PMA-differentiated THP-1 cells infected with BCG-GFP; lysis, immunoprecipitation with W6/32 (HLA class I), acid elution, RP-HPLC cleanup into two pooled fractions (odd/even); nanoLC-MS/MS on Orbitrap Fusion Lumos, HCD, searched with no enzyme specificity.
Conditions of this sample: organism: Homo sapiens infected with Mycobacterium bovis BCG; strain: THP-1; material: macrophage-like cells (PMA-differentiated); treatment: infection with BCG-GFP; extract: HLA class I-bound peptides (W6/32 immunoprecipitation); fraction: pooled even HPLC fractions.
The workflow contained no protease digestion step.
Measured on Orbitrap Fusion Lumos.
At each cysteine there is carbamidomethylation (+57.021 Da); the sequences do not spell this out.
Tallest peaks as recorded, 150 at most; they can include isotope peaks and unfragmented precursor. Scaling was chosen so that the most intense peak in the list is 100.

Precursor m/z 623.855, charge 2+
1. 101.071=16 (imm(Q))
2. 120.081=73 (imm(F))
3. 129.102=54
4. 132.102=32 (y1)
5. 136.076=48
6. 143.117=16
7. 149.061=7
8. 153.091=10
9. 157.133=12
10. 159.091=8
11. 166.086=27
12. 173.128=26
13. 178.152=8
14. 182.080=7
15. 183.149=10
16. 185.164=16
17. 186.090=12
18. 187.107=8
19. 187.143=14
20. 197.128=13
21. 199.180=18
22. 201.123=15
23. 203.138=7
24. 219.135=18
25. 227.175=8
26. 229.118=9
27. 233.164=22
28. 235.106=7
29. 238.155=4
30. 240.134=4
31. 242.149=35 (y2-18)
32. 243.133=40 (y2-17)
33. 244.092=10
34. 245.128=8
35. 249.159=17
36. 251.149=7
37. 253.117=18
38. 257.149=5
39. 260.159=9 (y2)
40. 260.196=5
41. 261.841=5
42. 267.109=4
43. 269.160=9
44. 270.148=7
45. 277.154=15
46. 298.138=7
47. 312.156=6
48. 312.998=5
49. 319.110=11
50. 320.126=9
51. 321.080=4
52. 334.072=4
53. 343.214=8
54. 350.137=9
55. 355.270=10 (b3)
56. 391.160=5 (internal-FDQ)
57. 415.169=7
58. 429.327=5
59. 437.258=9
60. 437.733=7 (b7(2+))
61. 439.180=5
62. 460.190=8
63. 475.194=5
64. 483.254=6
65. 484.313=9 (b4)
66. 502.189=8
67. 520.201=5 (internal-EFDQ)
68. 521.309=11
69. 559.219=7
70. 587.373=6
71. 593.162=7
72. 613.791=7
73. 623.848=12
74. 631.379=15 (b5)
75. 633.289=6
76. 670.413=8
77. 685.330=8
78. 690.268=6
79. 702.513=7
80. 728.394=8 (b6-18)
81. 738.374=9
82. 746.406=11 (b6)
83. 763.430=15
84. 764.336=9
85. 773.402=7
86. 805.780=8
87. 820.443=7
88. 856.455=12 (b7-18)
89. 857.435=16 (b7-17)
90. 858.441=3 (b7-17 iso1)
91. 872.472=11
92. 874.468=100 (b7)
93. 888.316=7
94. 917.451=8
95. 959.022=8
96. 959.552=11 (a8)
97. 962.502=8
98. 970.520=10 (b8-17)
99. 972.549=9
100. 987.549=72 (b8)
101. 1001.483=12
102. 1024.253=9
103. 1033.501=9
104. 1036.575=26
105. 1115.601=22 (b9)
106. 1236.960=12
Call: KLLEFDQLQL
ID confidence: 99%
Modifications: none
Calculated mass: 1245.6969 Da
Matched intensity: 37%
Backbone bonds with an ion: 7 of 9
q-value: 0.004
From protein: Synaptojanin-2 (SYNJ2, O15056)
Measured neutral mass: 1245.695 Da
Stretches of unproven order: K1-L3